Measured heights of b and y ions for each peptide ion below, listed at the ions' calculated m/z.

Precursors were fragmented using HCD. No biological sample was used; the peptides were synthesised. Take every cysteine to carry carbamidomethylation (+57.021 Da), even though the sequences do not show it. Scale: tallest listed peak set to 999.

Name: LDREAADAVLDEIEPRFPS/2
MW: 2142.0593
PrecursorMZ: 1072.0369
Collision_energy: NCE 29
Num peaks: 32
203.1026 41 y2
350.1711 13 y3
385.2194 62 b3
514.2620 50 b4
585.2935 31 b11 2+
585.2991 31 b5
603.3250 999 y5
656.3362 28 b6
732.3675 45 y6
771.3632 837 b7
842.4003 22 b8
845.4516 123 y7
897.4550 168 b16 2+
941.4687 56 b9
957.9814 933 y17 2+
970.9893 134 b17 2+
974.4942 587 y8
1015.4949 30 y18 2+
1019.5156 43 b18 2+
1054.5527 68 b10
1089.5211 56 y9
1169.5797 549 b11
1202.6052 54 y10
1298.6223 88 b12
1301.6736 26 y11
1372.7107 536 y12
1411.7063 27 b13
1487.7377 37 y13
1540.7489 394 b14
1558.7748 21 y14
1629.8119 22 y15
1758.8545 28 y16

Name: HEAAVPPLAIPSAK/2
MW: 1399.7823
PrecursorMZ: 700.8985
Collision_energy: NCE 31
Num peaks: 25
147.1128 37 y1
218.1499 37 y2
267.1088 470 b2
305.1819 30 y3
338.1459 119 b3
351.6821 40 b7 2+
402.2347 601 y4
408.2242 32 b8 2+
409.1830 362 b4
443.7427 40 b9 2+
447.2764 29 y9 2+
508.2514 696 b5
515.3188 56 y5
586.3559 40 y6
605.3042 18 b6
699.4399 5 y7
796.4927 45 y8
815.4410 16 b8
886.4781 87 b9
893.5455 999 y9
992.6139 76 y10
999.5622 104 b10
1063.6510 79 y11
1134.6881 211 y12
1263.7307 60 y13

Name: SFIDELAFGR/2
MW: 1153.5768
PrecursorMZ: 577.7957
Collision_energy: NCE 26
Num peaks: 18
175.1190 20 y1
232.1404 99 y2
235.1077 660 b2
346.6899 2 y6 2+
348.1918 100 b3
379.2088 202 y3
450.2459 411 y4
460.7455 94 y8 2+
463.2187 62 b4
534.2797 24 y9 2+
563.3300 293 y5
592.2613 63 b5
692.3726 277 y6
705.3454 25 b6
776.3825 20 b7
807.3995 999 y7
920.4836 752 y8
923.4509 7 b8

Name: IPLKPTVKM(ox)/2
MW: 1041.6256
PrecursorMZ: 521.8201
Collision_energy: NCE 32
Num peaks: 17
166.0532 549 y1
211.1441 315 b2
294.1482 173 y2
324.2282 66 b3
360.2097 73 y6 2+
393.2166 45 y3
416.7517 19 y7 2+
439.2971 20 b8 2+
452.3231 61 b4
465.2781 999 y8 2+
494.2643 26 y4
591.3171 675 y5
719.4120 226 y6
749.4920 54 b7
832.4961 162 y7
877.5870 38 b8
929.5488 154 y8

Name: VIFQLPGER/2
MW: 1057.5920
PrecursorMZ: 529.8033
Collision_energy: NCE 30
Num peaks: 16
175.1190 35 y1
213.1598 330 b2
229.6215 15 y4 2+
286.1635 5 y5 2+
350.1928 5 y6 2+
360.2282 33 b3
361.1830 23 y3
423.7271 64 y7 2+
458.2358 647 y4
480.2691 13 y8 2+
488.2867 46 b4
571.3198 417 y5
601.3708 19 b5
699.3784 304 y6
846.4468 999 y7
959.5309 45 y8

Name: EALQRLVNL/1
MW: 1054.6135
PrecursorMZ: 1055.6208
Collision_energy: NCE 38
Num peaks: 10
201.0870 759 b2
314.1711 456 b3
442.2296 346 b4
598.3307 999 b5
614.3984 205 y5
711.4148 275 b6
742.4570 236 y6
810.4832 404 b7
924.5261 478 b8
926.5782 556 y8

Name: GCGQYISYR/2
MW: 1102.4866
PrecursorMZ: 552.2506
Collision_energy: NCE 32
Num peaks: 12
175.1190 111 y1
218.0594 303 b2
275.0808 39 b3
338.1823 66 y2
403.1394 29 b4
425.2143 444 y3
523.7398 16 y8 2+
538.2984 374 y4
566.2028 22 b5
701.3617 616 y5
829.4203 165 y6
886.4418 999 y7